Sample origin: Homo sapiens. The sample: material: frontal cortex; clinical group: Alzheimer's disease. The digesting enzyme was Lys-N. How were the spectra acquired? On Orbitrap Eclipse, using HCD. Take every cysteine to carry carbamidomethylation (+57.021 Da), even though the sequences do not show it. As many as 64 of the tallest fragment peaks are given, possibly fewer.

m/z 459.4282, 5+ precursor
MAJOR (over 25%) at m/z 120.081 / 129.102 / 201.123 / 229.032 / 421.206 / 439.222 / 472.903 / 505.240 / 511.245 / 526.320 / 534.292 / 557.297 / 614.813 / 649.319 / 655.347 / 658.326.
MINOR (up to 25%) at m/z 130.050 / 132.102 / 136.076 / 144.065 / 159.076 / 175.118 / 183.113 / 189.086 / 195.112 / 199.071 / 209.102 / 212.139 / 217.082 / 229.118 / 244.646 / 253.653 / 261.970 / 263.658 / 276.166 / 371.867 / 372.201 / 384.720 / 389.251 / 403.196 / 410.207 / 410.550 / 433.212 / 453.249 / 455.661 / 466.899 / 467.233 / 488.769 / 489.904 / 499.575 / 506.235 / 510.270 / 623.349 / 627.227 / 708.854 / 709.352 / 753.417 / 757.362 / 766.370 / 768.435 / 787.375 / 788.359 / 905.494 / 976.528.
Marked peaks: {"175.12": "y1 +R", "276.17": "y2 +T", "389.25": "y3 +I", "263.66": "y4++ +H", "655.35": "y5 +E", "768.44": "y6 +L", "384.72": "y6++", "905.49": "y7 +H", "453.25": "y7++", "976.53": "y8 +A", "488.77": "y8++", "557.30": "y9++ +H", "371.87": "y9+++", "614.81": "y10++ +D", "410.21": "y10+++", "658.33": "y11++ +S", "708.85": "y12++ +T", "472.90": "y12+++", "766.37": "y13++ +D", "511.25": "y13+++", "421.21": "b3 +KYE", "534.29": "b4 +I", "649.32": "b5 +D", "439.22": "b7++ +LD", "757.36": "y13-H2O++", "403.20": "b3-H2O", "189.09": "int TS", "199.07": "int DT-H2O", "201.12": "int ID-CO", "209.10": "int HA", "217.08": "int DT", "229.12": "int ID", "136.08": "imm(Y)", "709.35": "y12++ iso1"}
Rank 1: KYEIDLDTSDHAHLEHITR (99%)
Mass error: -3.9 ppm
Backbone bonds with an ion: 16 of 18
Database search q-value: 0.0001
Neutral mass: 2292.105 Da
Order not fixed by the main ion series: K1-E3